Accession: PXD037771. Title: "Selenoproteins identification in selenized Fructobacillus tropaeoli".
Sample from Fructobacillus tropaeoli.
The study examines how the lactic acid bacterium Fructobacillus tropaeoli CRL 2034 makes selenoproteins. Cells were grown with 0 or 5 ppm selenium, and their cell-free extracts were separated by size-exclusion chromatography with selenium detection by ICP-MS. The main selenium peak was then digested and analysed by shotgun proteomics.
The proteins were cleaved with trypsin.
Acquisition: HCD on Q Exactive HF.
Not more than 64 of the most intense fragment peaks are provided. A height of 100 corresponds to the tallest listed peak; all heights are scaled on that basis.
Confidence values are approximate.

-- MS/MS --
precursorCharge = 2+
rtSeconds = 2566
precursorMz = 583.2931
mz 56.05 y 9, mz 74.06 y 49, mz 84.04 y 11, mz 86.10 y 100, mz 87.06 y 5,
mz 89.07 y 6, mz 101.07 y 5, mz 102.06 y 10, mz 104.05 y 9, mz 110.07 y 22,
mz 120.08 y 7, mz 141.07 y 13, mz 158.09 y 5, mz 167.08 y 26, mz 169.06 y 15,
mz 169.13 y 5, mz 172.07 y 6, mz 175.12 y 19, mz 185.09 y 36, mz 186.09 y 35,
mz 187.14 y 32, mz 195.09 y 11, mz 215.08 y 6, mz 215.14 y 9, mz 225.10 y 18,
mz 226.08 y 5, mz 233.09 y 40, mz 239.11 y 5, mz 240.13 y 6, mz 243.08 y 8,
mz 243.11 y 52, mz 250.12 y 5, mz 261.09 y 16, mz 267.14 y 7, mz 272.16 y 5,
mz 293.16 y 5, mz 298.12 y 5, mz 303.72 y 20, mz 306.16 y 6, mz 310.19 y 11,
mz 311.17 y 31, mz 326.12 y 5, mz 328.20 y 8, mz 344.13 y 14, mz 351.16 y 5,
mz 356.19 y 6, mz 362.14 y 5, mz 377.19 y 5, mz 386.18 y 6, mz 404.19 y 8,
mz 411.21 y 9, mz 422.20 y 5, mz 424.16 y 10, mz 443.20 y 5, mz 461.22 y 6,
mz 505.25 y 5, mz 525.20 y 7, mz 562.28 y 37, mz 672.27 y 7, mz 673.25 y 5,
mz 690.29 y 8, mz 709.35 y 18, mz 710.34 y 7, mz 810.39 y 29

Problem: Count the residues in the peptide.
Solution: 11 residues.

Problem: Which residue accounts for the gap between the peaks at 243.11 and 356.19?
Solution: The separation is 113.08, consistent with leucine or isoleucine (L/I) at residue mass 113.08.

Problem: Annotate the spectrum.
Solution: 175.12 is y1 +R, 306.16 is y2 +M, 377.19 is y3 +A, 505.25 is y4 +Q, 562.28 is y5 +G, 709.35 is y6 +F, 810.39 is y7 +T, 186.09 is b2 +AN, 243.11 is b3 +G, 356.19 is b4 +L, 169.06 is b2-NH3, 225.10 is b3-H2O, 226.08 is b3-NH3, 158.09 is a2, 328.20 is a4, 172.07 is internal NG, 187.14 is internal LT-CO, 215.14 is internal LT, 272.16 is internal GLT, 404.19 is internal FGQA, 74.06 is imm. T, 84.04 is imm. Q-NH3, 86.10 is imm. L/I, 87.06 is imm. N, 101.07 is imm. Q, 104.05 is imm. M, 120.08 is imm. F

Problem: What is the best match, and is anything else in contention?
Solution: ANGLTFGQAMR
Reliability: almost certain, 99%
Other contenders: nothing close